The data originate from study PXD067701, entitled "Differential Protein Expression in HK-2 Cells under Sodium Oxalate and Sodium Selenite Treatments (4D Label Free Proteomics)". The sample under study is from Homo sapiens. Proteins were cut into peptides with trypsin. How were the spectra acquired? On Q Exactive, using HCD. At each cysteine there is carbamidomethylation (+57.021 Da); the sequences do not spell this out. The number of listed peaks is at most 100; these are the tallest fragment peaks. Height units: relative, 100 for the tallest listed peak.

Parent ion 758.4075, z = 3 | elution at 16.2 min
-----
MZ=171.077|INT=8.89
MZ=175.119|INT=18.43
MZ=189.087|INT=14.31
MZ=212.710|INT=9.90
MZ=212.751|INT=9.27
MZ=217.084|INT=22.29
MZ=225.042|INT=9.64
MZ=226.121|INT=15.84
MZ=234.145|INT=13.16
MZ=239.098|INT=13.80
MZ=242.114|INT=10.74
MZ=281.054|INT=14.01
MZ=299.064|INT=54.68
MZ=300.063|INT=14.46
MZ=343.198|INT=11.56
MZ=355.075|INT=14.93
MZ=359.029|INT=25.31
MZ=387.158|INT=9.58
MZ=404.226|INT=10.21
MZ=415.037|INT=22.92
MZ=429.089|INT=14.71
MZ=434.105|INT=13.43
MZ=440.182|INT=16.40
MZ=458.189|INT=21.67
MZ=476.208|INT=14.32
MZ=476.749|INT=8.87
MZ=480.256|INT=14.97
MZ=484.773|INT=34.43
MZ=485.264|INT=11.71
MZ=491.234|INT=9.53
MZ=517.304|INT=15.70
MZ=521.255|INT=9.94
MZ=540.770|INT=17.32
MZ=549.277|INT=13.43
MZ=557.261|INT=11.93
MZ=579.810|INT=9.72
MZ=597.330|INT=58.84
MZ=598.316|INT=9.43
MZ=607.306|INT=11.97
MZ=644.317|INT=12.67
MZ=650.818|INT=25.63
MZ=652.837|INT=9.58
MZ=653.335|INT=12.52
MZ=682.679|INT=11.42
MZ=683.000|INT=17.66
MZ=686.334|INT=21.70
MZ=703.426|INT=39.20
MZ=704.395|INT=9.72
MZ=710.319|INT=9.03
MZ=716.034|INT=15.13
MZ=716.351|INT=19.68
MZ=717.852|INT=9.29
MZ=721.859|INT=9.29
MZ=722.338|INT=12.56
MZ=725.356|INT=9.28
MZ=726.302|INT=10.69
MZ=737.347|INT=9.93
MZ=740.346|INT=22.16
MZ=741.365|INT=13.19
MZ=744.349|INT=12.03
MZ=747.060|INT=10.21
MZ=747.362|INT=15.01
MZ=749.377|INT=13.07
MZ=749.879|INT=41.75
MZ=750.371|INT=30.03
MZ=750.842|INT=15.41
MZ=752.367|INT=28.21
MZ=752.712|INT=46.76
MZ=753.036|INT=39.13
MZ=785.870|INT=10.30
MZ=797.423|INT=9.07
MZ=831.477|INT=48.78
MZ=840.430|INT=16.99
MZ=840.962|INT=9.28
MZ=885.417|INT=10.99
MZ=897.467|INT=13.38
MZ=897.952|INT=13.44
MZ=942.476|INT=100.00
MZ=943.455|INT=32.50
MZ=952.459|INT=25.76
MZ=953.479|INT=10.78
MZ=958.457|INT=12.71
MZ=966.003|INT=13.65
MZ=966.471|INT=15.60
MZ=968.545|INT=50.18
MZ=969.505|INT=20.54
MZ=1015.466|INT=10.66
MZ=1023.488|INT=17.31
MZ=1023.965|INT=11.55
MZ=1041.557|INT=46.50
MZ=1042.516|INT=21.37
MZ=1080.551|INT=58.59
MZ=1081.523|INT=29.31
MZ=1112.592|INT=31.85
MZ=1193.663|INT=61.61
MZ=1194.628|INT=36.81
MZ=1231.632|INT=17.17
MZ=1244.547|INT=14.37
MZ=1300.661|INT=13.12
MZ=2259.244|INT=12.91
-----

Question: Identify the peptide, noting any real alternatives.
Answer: KVDHNSASLQPQHQSVITQR
Reliability: almost certain

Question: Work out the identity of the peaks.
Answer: 175.12: y1; 404.23: y3; 517.30: y4; 831.48: y7; 968.55: y8; 484.77: y8^2; 597.33: y10^2; 840.43: y15^2; 897.47: y16^2; 966.00: y17^2; 682.68: y18^3; 343.20: b3; 480.26: b4; 752.37: b7; 476.75: b9^2; 1080.55: b10; 540.77: b10^2; 653.34: b12^2; 721.86: b13^2; 652.84: y11-17^2; 644.32: b12-18^2; 752.71: prec-17^3; 491.23: internal-QPQH